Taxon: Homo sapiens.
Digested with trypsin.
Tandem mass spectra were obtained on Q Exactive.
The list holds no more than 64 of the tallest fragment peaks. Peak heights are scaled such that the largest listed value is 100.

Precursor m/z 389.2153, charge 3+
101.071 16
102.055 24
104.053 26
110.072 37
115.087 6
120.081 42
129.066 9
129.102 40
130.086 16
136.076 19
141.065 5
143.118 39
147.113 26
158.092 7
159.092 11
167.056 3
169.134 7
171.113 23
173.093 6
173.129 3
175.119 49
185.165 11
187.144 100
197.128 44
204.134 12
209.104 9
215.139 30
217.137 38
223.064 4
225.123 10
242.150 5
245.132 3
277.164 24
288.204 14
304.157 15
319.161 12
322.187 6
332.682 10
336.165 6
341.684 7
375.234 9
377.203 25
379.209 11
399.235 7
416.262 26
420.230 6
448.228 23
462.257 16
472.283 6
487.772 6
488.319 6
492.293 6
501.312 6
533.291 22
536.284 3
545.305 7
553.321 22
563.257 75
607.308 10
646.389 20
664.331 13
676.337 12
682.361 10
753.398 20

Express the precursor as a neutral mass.
Result 1164.624 Da; calc: (m/z − 1.00728) × 3.

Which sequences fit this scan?
* ELGLAEHQLR (99%)

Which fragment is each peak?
[(101.071, "Q immonium"), (102.055, "a1"), (110.072, "H immonium"), (158.092, "y1-NH3"), (175.119, "y1"), (215.139, "a2"), (225.123, "b2-H2O"), (242.150, "GLA internal"), (277.164, "y4++"), (288.204, "y2"), (332.682, "y5-H2O++"), (341.684, "y5++"), (377.203, "y6++"), (379.209, "HQL internal"), (399.235, "y3-NH3"), (416.262, "y3"), (462.257, "y8++"), (553.321, "y4"), (682.361, "y5"), (753.398, "y6")]

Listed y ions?
y1, y2, y3, y4, y5, y6 and y8.